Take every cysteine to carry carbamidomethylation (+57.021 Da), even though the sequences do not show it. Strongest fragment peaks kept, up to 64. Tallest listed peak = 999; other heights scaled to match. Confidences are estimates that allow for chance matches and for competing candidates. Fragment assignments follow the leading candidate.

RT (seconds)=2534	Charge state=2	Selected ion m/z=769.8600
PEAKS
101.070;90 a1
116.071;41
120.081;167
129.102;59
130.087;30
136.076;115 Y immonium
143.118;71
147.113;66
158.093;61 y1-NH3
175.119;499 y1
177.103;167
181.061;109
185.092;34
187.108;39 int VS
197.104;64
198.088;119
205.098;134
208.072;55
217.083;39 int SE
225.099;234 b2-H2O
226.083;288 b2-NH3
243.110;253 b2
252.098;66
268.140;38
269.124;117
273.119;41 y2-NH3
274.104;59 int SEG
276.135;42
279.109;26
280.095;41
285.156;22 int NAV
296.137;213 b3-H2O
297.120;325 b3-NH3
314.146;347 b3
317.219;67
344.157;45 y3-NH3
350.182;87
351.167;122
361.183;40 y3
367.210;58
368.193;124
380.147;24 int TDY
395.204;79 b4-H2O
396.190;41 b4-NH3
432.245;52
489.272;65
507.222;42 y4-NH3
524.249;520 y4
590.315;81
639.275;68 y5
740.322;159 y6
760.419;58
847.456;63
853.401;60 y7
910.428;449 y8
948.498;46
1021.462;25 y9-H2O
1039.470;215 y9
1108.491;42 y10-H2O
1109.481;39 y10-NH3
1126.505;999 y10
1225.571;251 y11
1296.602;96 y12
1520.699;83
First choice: QNAVSEGLTDYADR, probability 99%
Chemical formula: C63H99N19O26
Calculated mass: 1537.7009 Da
Precursor mass error: +3.0 ppm
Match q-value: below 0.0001
Order taken from the database: Q1-N2, A12-D13
Apparently also in the isolation window: GFATTNTSGITGDGIK [z=2] - 147.113 (y1), 205.098 (b2), 276.135 (b3), 317.219 (y3), 432.245 (y4), 590.315 (y6), 760.419 (y8), 847.456 (y9), 948.498 (y10)

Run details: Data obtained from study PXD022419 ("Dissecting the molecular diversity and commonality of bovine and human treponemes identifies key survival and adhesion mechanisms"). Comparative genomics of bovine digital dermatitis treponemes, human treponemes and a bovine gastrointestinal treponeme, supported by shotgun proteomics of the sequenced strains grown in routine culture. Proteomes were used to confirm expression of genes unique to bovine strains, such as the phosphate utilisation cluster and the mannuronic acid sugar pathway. Recorded for this sample: material: cell pellet. The protease here was trypsin. Spectrometer: Q Exactive.